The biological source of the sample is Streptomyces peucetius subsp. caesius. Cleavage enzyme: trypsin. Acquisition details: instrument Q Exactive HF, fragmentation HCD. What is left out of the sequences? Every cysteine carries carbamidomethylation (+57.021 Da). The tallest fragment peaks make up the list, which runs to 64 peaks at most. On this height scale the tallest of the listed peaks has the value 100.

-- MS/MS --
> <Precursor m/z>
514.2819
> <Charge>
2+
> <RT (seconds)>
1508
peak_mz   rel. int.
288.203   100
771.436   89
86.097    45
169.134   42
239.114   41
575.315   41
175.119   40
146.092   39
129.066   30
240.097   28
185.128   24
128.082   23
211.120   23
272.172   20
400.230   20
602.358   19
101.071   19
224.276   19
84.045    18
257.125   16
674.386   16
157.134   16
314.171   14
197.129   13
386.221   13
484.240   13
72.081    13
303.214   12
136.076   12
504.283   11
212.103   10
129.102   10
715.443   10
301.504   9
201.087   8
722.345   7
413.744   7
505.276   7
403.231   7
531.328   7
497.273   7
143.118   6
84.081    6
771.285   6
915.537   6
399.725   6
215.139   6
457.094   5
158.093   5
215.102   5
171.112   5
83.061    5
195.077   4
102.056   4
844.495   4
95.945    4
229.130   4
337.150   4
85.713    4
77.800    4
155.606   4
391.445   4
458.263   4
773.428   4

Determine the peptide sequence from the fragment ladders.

Precursor: m/z 514.2819; charge: 2+; neutral mass: 1026.549 Da.

Start at 19.018 (water plus a proton) and follow the y series from the C-terminus:
y1 175.119: +156.101 = R
y2 288.203: +113.084 = L/I
y3 403.231: +115.028 = D
y4 504.283: +101.052 = T
y5 575.315: +71.032 = A
y6 674.386: +99.071 = V
y7 771.436: +97.050 = P
MH+ - last y ion: 256.12 = a mass that would fit Q + Q

From these steps alone: <256.12>PVATDLR. Any L could be I.

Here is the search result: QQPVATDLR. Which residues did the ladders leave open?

- QQ: calculated 256.117, observed 256.12
Calculated mass 1026.546 Da; observed 1026.549 Da.

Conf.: 99%
Matched peaks: {"72.081": "V immonium", "84.045": "Q-17 immonium", "86.097": "L/I immonium", "101.071": "a1", "143.118": "int VA-28", "158.093": "y1-17", "169.134": "int PV-28", "171.112": "int VA", "175.119": "y1", "197.129": "int PV", "229.130": "a2", "239.114": "b2-18", "240.097": "b2-17", "257.125": "b2", "288.203": "y2", "337.150": "b3-17", "386.221": "y7^2", "403.231": "y3", "484.240": "int PVATD", "504.283": "y4", "505.276": "p-18^2", "575.315": "y5", "674.386": "y6", "722.345": "b7-18", "771.436": "y7"}
Apparently also in the isolation window: IAEIAVEKR (2+), giving b2 185.128, y2 303.214, b3 314.171, y4 531.328, y5 602.358, y6 715.443, y7 844.495